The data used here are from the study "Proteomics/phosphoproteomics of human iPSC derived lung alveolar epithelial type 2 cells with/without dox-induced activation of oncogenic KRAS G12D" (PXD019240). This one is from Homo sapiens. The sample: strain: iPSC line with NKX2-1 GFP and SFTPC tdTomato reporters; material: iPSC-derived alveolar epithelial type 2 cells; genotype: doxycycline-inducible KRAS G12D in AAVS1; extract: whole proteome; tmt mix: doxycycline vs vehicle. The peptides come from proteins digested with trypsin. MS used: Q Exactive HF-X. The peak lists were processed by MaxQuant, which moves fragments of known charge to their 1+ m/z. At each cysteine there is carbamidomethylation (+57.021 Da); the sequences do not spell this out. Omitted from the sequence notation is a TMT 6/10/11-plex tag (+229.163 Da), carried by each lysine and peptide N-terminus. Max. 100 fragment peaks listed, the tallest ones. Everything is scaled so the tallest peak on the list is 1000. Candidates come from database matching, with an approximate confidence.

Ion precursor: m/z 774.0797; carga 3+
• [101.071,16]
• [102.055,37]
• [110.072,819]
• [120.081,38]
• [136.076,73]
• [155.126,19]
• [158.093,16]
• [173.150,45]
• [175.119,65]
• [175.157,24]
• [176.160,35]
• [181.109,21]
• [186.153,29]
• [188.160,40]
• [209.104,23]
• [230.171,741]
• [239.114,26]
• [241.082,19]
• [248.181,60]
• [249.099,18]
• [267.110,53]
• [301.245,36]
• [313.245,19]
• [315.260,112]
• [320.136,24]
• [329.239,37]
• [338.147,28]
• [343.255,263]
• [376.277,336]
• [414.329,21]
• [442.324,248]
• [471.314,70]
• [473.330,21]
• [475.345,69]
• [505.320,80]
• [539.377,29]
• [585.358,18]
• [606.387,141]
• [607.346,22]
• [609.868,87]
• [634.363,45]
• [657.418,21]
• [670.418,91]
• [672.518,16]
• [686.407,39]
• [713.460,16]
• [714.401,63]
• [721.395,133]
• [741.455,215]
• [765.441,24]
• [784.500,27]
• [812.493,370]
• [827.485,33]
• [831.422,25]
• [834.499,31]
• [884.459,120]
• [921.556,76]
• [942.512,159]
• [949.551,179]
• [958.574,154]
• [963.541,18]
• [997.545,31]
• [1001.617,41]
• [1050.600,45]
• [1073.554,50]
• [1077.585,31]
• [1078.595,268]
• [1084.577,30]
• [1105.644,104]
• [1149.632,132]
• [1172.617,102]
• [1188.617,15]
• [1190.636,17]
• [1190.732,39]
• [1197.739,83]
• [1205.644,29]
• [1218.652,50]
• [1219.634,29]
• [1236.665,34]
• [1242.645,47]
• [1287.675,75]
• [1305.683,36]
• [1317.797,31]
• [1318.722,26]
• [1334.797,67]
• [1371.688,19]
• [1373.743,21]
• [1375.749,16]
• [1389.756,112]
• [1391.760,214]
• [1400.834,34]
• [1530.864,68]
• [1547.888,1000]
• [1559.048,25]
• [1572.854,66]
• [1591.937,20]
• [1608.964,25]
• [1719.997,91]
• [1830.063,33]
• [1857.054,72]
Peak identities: 102.06: E immonium; 110.07: H immonium; 136.08: Y immonium; 181.11: int. AH-CO; 209.10: int. AH; 230.17: tag ion; 239.11: int. HE-CO; 249.10: int. HE-H2O; 267.11: int. HE; 315.26: a1; 320.14: int. AHE-H2O; 338.15: int. AHE; 343.26: b1; 376.28: y1; 414.33: a2; 442.32: b2; 505.32: y2; 539.38: b3; 634.36: y3; 670.42: b4; 713.46: a5; 721.40: y4; 741.46: b5; 784.50: a6; 812.49: b6; 884.46: y5; 921.56: a7; 949.55: b7; 997.55: y6; 1050.60: a8; 1078.60: b8; 1084.58: y7; 1149.63: b9; 1218.65: b10-H2O; 1236.67: b10; 1242.65: y9; 1305.68: b11-H2O; 1371.69: y10
Hits:
1. LVPMAAHEASSLYSEEK - very high
Theoretical neutral mass: 2319.2186 Da | Precursor mass error: -0.6 ppm | Backbone bonds with an ion: 16 of 16 | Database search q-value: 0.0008 | Protein's organism: Homo sapiens | Neutral mass: 2319.217 Da | Residues whose order the peaks leave open: none